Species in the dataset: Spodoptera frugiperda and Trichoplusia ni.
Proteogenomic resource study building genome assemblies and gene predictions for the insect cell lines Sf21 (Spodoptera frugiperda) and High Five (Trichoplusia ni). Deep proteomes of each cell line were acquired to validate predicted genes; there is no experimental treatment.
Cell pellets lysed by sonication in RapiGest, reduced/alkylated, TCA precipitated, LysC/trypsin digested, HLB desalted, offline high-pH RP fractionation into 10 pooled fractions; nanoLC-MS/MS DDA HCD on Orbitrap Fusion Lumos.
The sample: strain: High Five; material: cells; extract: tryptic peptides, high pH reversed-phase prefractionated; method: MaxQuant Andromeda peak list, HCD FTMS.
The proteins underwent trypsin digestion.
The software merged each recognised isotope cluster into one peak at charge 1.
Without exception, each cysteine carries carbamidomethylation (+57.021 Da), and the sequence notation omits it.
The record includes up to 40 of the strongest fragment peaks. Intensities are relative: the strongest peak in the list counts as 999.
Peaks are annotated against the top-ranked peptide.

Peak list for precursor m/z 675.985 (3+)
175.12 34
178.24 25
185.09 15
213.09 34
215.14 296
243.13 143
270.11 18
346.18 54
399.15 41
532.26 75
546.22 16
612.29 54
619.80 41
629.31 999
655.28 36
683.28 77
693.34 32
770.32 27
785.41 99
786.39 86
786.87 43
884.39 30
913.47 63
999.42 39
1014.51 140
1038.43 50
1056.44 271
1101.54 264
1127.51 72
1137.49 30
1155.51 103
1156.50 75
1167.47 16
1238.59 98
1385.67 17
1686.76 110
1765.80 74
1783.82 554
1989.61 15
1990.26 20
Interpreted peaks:
- y1, 175.12
- internal-PD-28, 185.09
- internal-PD, 213.09
- a2, 215.14
- b2, 243.13
- internal-PDG, 270.11
- y3, 346.18
- internal-EPDG, 399.15
- y4, 532.26
- internal-PDGEF, 546.22
- y5-17, 612.29
- y11(2+), 619.80
- y5, 629.31
- internal-PDGEFH, 683.28
- y12(2+), 693.34
- y7, 785.41
- y8, 913.47
- y9, 1014.51
- y10, 1101.54
- y11, 1238.59
- y12, 1385.67
- y15, 1686.76
- y16-18, 1765.80
- y16, 1783.82
Rank 1: IEPDGEFHSTQGVPWGNR (near certain, 99%)
PTMs: none
Matched intensity: 78%
Bonds covered: 12 of 17
Source protein: 1,4-alpha-glucan branching enzyme (LOC113508887, A0A7E5X3P3)
Protein positions: 648-665
Protein's organism: Trichoplusia ni